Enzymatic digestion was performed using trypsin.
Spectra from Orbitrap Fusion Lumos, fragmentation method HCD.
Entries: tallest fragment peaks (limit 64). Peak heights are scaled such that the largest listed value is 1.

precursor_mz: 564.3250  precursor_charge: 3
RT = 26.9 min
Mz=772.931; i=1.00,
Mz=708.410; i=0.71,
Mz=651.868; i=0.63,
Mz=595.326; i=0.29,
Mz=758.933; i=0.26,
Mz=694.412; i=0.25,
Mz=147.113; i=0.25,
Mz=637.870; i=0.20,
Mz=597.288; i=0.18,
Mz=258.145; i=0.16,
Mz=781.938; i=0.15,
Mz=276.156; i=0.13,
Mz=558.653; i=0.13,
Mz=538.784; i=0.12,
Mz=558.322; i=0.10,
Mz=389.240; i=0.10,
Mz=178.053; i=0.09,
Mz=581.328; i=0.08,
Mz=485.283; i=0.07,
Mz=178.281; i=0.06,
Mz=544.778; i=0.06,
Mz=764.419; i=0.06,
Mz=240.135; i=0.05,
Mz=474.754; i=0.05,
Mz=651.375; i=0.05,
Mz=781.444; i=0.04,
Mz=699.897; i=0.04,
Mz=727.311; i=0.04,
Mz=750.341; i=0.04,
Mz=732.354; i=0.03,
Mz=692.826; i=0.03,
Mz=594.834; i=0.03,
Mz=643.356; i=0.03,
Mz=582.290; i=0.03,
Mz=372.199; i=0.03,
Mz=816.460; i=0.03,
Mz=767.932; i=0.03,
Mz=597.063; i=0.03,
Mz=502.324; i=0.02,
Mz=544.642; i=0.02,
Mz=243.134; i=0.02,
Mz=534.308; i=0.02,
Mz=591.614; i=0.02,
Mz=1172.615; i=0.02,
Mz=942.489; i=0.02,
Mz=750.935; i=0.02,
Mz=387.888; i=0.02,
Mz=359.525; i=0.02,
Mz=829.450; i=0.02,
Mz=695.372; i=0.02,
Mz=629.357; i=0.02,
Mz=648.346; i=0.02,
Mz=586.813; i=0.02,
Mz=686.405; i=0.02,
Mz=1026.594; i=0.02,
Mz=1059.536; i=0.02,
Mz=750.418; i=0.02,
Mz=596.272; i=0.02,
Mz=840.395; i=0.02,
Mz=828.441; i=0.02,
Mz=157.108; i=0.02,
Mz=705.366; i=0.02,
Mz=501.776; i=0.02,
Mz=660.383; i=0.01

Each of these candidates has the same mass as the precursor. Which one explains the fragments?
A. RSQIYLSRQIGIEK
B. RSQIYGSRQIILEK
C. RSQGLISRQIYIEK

B fits best.

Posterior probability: 0.99
Peak labels:
mz,ion
147.113,y1
243.134,internal LE
258.145,y2-H2O
276.156,y2
372.199,b3
389.240,y3
474.754,b8++
485.283,b4
502.324,y4
538.784,b9++
558.322,prec-H2O+++
558.653,prec-NH3+++
586.813,b10-NH3++
595.326,b10++
643.356,b11-NH3++
648.346,b5
651.868,b11++
660.383,y11++
699.897,b12-NH3++
705.366,b6
708.410,b12++
758.933,y13-H2O++
764.419,b13-NH3++
767.932,y13++
772.931,b13++
1026.594,y9-NH3
1059.536,b9-NH3
1172.615,b10-NH3